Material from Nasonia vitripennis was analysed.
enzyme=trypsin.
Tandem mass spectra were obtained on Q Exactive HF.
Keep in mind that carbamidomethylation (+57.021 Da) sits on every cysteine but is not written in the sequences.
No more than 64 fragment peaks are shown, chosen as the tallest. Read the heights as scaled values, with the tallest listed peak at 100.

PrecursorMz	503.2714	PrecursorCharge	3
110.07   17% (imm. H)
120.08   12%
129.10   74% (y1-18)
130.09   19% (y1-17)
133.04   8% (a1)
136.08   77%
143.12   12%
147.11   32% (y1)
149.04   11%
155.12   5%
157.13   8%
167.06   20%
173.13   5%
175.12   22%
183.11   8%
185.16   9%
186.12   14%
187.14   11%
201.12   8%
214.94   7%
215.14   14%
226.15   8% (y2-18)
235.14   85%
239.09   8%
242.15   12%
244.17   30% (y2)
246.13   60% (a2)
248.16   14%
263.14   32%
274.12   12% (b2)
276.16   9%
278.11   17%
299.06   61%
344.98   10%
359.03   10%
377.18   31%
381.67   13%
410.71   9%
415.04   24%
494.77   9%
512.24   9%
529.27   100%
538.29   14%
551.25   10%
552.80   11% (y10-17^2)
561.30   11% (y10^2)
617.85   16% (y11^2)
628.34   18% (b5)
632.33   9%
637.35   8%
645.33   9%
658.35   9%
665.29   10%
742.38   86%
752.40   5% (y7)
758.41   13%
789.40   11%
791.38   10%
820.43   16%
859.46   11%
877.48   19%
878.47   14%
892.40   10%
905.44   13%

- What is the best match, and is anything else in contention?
  CLLQIQHGDAKPK, probability 0.99
Looks chimeric with: VYNVPQER/2 at m/z 502.76, with y1 175.12, b2 263.14, b3 377.18, y4 529.27, y6 742.38, y7 905.44